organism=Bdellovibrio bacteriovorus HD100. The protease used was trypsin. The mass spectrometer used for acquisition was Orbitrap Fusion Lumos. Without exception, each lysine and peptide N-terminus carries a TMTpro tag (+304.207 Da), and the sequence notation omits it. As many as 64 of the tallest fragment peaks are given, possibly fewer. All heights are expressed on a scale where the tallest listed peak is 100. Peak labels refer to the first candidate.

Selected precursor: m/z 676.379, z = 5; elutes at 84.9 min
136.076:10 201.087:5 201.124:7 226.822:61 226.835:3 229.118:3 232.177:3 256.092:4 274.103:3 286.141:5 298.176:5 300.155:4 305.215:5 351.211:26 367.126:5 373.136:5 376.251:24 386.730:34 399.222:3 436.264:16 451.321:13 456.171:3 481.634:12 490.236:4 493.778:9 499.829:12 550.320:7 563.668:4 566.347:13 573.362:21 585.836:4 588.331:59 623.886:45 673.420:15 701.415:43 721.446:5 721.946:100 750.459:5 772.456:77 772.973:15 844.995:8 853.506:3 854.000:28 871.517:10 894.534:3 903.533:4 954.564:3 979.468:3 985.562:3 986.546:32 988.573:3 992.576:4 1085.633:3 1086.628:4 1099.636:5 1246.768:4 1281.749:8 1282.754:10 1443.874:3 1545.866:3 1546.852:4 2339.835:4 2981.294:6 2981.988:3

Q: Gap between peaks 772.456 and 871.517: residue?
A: A residue mass of 99.068, that of valine (V), matches the observed gap of 99.061.

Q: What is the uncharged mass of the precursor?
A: With 1.00728 as the proton mass, (m/z − 1.00728) × 5 = 3376.859 Da.

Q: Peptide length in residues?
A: 23 amino acid residues.

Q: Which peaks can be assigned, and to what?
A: 451.321 y1+ +K; 566.347 y2+ +D; 499.829 y3++ +K; 573.362 y4++ +F; 1246.768 y5+ +T; 623.886 y5++; 673.420 y6++ +V; 721.946 y7++ +P; 481.634 y7+++; 854.000 y9++ +YT; 903.533 y10++ +V; 376.251 b1+ +A; 588.331 b3+ +PD; 701.415 b4+ +L; 772.456 b5+ +A; 871.517 b6+ +V; 986.546 b7+ +D; 1099.636 b8+ +I; 844.995 y9-H2O++; 894.534 y10-H2O++; 853.506 b6-H2O+; 201.087 internal AE; 201.124 internal TV; 229.118 internal DL; 256.092 internal GDT-H2O; 274.103 internal GDT; 286.141 internal AVD; 298.176 internal TPV; 300.155 internal DLA; 373.136 internal AEGD; 399.222 internal DLAV; 992.576 internal PVTFKD; 136.076 imm. Y; 305.215 intact tag

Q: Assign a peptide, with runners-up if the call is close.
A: APDLAVDIAEGDTVYTPVTFKDK (confident, 99%)

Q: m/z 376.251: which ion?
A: The peak at m/z 376.251 is assigned to b1+, which represents the first residue (A), charge 1+.

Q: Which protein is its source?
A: Uncharacterized protein (Bd2726, Q6MJP4), residues 279 to 301.

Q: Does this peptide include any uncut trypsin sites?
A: Yes, 1; the enzyme did not cut after K21.